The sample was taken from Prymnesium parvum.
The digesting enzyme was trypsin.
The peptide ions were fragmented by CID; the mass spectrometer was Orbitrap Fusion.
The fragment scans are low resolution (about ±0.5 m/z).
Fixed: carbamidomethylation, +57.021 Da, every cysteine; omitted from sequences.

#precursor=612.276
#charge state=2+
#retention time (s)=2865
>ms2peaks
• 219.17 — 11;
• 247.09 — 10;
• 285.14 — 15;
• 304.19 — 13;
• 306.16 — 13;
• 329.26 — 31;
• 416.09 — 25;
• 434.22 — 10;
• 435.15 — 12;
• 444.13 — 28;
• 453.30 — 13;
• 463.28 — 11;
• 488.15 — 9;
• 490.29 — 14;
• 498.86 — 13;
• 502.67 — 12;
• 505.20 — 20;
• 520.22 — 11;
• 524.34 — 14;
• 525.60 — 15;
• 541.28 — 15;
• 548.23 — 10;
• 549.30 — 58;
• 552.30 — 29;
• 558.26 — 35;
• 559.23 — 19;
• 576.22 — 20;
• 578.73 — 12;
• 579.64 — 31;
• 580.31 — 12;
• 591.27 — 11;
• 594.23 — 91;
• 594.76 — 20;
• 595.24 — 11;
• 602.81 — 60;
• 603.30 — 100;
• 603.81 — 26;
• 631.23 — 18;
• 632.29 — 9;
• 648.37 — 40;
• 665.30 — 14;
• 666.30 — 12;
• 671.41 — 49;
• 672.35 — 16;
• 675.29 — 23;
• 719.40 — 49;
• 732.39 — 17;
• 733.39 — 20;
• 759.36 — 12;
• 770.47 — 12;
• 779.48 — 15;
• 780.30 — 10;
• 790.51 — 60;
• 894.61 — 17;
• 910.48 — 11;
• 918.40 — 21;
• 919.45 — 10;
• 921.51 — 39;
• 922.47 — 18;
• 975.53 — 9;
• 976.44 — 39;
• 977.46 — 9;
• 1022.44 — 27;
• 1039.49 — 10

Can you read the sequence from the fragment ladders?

The precursor m/z of 612.276 at charge 2+ translates to a neutral mass of 1222.537 Da.

Reading the y ions from the C-terminus, with water plus a proton (19.018) as the start:
y2 306.16: +287.14 = a gap that could be M + R, or T + W
y3 435.15: +128.99 = E
y4 549.30: +114.15 = N
y5 648.37: +99.07 = V
y6 719.40: +71.03 = A
y7 790.51: +71.11 = A
y8 921.51: +131.00 = M
y9 1022.44: +100.93 = T
Subtract the last y ion from the whole peptide (MH+): 201.10 = a gap that could be N + S

The b-ion series, read from the N-terminus, with a start of 1.007 (one proton):
b? 434.22: +433.21 = an unread stretch
b? 505.20: +70.98 = A
b? 576.22: +71.02 = A
b? 675.29: +99.07 = V
b? 918.40: +243.11 = a gap that could be D + K/Q, or E + N, or G + W, or R + S
Gap between the last b ion and the whole peptide (MH+, less water): 287.13 = a gap that could be M + R, or T + W

Together the steps give <201.10>TMAAVNE<287.14>, with each open stretch written as its mass.

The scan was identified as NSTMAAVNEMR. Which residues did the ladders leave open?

Gap 201.10 -> NS (201.075)
Gap 287.14 -> MR (287.142)
Its calculated mass is 1222.543 Da, and the precursor gives 1222.537.

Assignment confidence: 99%
Ion assignments: 306.16 y2 | 435.15 y3 | 549.30 y4 | 648.37 y5 | 719.40 y6 | 790.51 y7 | 921.51 y8 | 1022.44 y9 | 434.22 b4 | 505.20 b5 | 576.22 b6 | 675.29 b7 | 918.40 b9 | 285.14 b3-H2O | 416.09 b4-H2O | 558.26 b6-H2O | 603.30 prec-H2O^2+ | 919.45 b9 isotope | 922.47 y8 isotope